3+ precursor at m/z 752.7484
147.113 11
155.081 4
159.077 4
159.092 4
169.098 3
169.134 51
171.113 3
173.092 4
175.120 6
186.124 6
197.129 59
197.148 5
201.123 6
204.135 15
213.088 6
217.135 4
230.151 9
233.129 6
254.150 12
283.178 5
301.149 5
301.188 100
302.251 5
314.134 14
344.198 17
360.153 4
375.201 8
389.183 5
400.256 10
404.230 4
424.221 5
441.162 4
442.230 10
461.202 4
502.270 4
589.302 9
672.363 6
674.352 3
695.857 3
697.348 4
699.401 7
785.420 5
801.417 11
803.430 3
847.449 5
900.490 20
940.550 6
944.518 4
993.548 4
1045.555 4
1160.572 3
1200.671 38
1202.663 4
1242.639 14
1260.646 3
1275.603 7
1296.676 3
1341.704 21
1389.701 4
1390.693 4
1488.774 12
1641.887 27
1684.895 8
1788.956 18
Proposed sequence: ASIPVFPDTKPYGALGLEVPGK
Match confidence: 0.99
Chemical formula: C106H166N24O30 | Cleavages seen: 11 of 21 | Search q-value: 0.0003 | Species: Homo sapiens
Fragment annotation:
- 147.113: y1
- 159.077: b2
- 186.124: y2-H2O
- 204.135: y2
- 254.150: b3-H2O
- 283.178: y3-H2O
- 301.188: y3
- 314.134: internal PDT
- 344.198: internal PVF
- 360.153: internal FPD
- 389.183: internal PYGA
- 400.256: y4
- 442.230: internal PDTK
- 461.202: internal FPDT
- 502.270: internal PYGAL
- 699.401: y7
- 940.550: y10
- 944.518: y18++
- 1200.671: y12
- 1641.887: y16
- 1788.956: y17

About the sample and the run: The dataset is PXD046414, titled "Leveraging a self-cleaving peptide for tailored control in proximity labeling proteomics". Species sampled: Homo sapiens. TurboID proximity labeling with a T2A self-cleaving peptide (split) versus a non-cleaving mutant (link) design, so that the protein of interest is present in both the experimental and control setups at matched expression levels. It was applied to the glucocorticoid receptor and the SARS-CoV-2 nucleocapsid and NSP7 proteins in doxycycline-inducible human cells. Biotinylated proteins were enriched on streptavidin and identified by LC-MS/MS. The sample: material: cells; extract: streptavidin pull-down of biotinylated proteins. Protease for the digest: trypsin. Measured on Q Exactive HF. The peak lists were processed by MaxQuant, which moves fragments of known charge to their 1+ m/z.